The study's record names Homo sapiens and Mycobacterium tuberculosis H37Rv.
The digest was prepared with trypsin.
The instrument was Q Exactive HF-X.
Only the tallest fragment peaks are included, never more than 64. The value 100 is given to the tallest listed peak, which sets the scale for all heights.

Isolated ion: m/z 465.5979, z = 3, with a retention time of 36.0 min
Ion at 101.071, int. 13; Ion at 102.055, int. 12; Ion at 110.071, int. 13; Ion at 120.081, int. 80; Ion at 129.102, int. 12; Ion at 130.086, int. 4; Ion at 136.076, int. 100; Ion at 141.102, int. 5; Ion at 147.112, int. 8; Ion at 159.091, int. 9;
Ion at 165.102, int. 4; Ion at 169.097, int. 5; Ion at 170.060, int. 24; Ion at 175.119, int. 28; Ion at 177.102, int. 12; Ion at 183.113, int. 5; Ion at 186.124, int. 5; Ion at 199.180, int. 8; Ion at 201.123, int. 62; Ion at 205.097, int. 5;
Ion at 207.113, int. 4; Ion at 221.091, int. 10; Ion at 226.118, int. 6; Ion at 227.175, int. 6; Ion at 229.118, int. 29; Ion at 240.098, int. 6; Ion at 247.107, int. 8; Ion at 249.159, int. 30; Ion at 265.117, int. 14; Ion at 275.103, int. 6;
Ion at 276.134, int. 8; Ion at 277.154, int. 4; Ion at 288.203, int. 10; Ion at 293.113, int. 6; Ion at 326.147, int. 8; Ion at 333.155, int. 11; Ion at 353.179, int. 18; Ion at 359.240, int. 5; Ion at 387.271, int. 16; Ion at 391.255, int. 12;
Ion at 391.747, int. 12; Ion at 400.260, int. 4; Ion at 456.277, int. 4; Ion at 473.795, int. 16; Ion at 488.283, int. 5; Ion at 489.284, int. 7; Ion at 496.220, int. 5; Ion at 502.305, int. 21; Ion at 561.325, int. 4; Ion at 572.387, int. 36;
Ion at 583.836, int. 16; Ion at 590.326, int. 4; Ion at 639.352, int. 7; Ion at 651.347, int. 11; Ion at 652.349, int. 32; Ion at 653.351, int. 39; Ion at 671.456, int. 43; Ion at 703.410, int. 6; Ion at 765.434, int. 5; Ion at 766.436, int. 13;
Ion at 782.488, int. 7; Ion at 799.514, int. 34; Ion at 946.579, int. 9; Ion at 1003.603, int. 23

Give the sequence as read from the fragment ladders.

Neutral mass 1393.772 Da (precursor m/z 465.5979, 3+).

For the y series, read from the C-terminus and start from water plus a proton (19.018):
y1 175.119: +156.101 = R
y2 288.203: +113.084 = L/I
y3 387.271: +99.068 = V
y4 572.387: +185.116 = K(+57.02)
y5 671.456: +99.069 = V
y6 799.514: +128.058 = Q
y7 946.579: +147.065 = F
y8 1003.603: +57.024 = G
Last y ion to MH+: 391.18 = residues left unassigned

From these steps alone: (391.18 Da)GFQVK[Carbamidomethyl]VLR. I and L are not distinguished.

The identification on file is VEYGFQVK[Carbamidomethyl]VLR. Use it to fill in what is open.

Gap 391.18 -> VEY (391.174)
Calculated mass 1393.772 Da; observed 1393.772 Da.

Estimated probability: 0.90
Interpreted peaks: 101.071 is Q immonium | 102.055 is E immonium | 120.081 is F immonium | 136.076 is Y immonium | 175.119 is y1 | 177.102 is int. GF-CO | 201.123 is a2 | 205.097 is int. GF | 221.091 is int. YG | 229.118 is b2 | 265.117 is int. EY-CO | 275.103 is int. EY-H2O | 276.134 is int. FQ | 288.203 is y2 | 293.113 is int. EY | 333.155 is int. GFQ | 387.271 is y3 | 391.747 is y6-NH3++ | 400.260 is y6++ | 473.795 is y7++ | 496.220 is int. YGFQ | 502.305 is y8++ | 572.387 is y4 | 583.836 is y9++ | 639.352 is y10-H2O++ | 671.456 is y5 | 782.488 is y6-NH3 | 799.514 is y6 | 946.579 is y7 | 1003.603 is y8